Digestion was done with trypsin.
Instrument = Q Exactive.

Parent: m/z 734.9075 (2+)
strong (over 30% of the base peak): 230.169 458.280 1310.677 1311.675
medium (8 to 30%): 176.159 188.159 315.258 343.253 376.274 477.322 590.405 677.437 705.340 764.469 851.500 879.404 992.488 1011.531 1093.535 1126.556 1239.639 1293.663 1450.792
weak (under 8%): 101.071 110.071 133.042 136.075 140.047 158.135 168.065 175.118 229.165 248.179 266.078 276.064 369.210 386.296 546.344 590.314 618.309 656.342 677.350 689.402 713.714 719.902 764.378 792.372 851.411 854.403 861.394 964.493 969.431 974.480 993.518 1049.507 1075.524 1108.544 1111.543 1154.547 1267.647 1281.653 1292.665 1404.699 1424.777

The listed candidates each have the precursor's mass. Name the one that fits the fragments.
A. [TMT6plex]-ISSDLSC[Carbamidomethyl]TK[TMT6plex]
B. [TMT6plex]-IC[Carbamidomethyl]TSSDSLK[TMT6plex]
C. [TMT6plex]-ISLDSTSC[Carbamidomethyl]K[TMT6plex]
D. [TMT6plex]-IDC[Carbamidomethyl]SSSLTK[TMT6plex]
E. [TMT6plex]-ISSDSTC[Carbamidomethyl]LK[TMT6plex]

Selected: D, [TMT6plex]-IDC[Carbamidomethyl]SSSLTK[TMT6plex]. b and y ions matched: 6 for A, 4 for B, 4 for C, 16 for D and 4 for E.

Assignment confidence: confident, 99%
Marked peaks:
376.274: y1
477.322: y2
590.405: y3
677.437: y4
764.469: y5
851.500: y6
1011.531: y7
1126.556: y8
343.253: b1
458.280: b2
618.309: b3
705.340: b4
792.372: b5
879.404: b6
992.488: b7
1093.535: b8
993.518: y7-H2O
1108.544: y8-H2O
861.394: b6-H2O
974.480: b7-H2O
1075.524: b8-H2O
315.258: a1
590.314: a3
677.350: a4
764.378: a5
851.411: a6
964.493: a7
276.064: int. DC[Carbamidomethyl]
133.042: immonium C(cam)
230.169: tag ion